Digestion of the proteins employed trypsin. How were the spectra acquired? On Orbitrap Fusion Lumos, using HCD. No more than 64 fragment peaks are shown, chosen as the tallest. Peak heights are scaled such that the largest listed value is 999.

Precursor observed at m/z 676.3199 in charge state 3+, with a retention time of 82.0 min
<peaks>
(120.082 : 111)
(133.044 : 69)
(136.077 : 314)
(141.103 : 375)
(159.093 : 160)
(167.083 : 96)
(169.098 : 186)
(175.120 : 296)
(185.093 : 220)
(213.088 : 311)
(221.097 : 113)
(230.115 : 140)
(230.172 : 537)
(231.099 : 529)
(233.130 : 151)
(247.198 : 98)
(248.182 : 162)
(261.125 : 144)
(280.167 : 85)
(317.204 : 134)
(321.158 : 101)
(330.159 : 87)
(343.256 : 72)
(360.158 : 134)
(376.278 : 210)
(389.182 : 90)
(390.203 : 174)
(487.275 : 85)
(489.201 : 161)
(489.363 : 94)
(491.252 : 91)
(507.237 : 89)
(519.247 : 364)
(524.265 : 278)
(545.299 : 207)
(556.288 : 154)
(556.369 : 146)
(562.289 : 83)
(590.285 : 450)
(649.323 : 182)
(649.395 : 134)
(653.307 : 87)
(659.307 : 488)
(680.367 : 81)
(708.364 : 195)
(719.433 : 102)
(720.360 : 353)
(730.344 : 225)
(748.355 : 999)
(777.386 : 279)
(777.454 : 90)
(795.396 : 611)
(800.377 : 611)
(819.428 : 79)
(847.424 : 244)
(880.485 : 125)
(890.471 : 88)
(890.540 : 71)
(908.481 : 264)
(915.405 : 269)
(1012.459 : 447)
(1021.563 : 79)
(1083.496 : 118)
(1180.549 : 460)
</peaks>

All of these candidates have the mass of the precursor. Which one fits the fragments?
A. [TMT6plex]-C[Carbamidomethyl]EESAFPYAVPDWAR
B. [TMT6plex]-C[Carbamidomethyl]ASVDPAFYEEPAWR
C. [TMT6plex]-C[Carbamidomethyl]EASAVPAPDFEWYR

Answer: C ([TMT6plex]-C[Carbamidomethyl]EASAVPAPDFEWYR). Per candidate, the matched b and y ions number 3 for A, 2 for B and 13 for C.

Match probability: 99%
Peak assignments: b(5) = 748.355, y(5) = 800.377, cleaved tag = 230.172, b(4)-H2O = 659.307, y(9) = 1180.549, b(3) = 590.285, y(7) = 1012.459, PA-CO internal = 141.103, b(2) = 519.247, a(5) = 720.360, imm Y = 136.077, PD internal = 213.088, y(1) = 175.120, y(3) = 524.265, y(6) = 915.405, b(6) = 847.424, b(5)-H2O = 730.344, PD-CO internal = 185.093, PA internal = 169.098, b(1) = 390.203, PDFE internal = 489.201, imm W = 159.093, ASA internal = 230.115, PDF internal = 360.158, y(8) = 1083.496, imm F = 120.082, y(2)-NH3 = 321.158, a(2) = 491.252, y(3)-NH3 = 507.237, y(4) = 653.307, a(3) = 562.289, a(6) = 819.428, imm C(cam) = 133.044